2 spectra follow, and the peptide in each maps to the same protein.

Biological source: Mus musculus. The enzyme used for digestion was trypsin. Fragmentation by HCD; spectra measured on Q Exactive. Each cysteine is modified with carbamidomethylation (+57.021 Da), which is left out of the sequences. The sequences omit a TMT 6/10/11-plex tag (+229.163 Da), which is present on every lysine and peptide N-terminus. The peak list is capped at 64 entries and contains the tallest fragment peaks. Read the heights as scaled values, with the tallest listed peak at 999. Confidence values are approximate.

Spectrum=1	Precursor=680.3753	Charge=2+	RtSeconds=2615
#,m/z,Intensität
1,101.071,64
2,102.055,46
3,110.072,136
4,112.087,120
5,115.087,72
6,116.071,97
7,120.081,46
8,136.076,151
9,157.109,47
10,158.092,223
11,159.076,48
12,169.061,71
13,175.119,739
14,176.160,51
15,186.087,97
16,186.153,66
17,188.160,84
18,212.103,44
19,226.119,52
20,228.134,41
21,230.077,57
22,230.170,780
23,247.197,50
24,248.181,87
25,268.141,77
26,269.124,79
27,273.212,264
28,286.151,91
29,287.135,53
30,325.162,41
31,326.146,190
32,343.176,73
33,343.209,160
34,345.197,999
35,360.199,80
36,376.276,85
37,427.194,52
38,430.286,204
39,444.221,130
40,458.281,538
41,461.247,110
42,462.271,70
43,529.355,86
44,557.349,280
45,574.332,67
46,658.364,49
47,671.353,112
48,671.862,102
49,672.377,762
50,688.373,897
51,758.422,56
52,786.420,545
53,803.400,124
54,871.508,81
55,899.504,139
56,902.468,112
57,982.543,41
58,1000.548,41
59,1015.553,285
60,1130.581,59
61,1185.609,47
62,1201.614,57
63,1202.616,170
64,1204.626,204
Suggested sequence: N(deam)LVDNITGQR [confident, 99%]
Ion assignments: 101.071 [imm(Q)] | 112.087 [imm(R-NH3)] | 157.109 [y(1)-H2O+] | 158.092 [y(1)-NH3+] | 159.076 [int. TG] | 175.119 [y(1)+] | 186.087 [int. GQ] | 228.134 [int. NI] | 230.077 [int. DN] | 230.170 [intact tag] | 269.124 [int. TGQ-H2O] | 286.151 [y(2)-NH3+] | 287.135 [int. TGQ] | 343.176 [y(3)-NH3+] | 345.197 [b(1)+] | 360.199 [y(3)+] | 430.286 [a(2)+] | 444.221 [y(4)-NH3+] | 458.281 [b(2)+] | 461.247 [y(4)+] | 529.355 [a(3)+] | 557.349 [b(3)+] | 574.332 [y(5)+] | 671.353 [y(6)-NH3+] | 671.862 [parent-NH3++] | 672.377 [b(4)+] | 688.373 [y(6)+] | 758.422 [a(5)+] | 786.420 [b(5)+] | 803.400 [y(7)+] | 871.508 [a(6)+] | 899.504 [b(6)+] | 902.468 [y(8)+] | 982.543 [b(7)-H2O+] | 1000.548 [b(7)+] | 1015.553 [y(9)+]

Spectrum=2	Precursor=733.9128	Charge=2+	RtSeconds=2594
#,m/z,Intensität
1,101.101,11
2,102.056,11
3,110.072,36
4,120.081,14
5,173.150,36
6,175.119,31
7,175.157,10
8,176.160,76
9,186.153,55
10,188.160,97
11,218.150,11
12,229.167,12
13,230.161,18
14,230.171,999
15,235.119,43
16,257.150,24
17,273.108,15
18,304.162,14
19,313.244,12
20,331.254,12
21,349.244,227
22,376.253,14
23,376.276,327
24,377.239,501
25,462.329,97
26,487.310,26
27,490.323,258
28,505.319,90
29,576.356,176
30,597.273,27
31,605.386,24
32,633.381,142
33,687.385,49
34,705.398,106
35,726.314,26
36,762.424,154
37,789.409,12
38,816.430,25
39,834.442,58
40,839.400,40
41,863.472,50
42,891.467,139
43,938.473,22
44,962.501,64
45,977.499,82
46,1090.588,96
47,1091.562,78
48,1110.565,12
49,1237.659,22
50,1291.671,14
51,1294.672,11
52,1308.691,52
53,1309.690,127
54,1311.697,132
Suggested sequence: FLE(me)EEAEK [probable, 90%]
Ion assignments: 102.056 [imm(E)] | 120.081 [imm(F)] | 230.171 [intact tag] | 257.150 [int. LE(me)] | 273.108 [int. E(me)E] | 349.244 [a(1)+] | 376.276 [y(1)+] | 377.239 [b(1)+] | 462.329 [a(2)+] | 487.310 [y(2)-H2O+] | 490.323 [b(2)+] | 505.319 [y(2)+] | 576.356 [y(3)+] | 605.386 [a(3)+] | 633.381 [b(3)+] | 687.385 [y(4)-H2O+] | 705.398 [y(4)+] | 762.424 [b(4)+] | 816.430 [y(5)-H2O+] | 834.442 [y(5)+] | 863.472 [a(5)+] | 891.467 [b(5)+] | 962.501 [b(6)+] | 977.499 [y(6)+] | 1090.588 [y(7)+]

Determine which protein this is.
Plectin (Plec, Q9QXS1).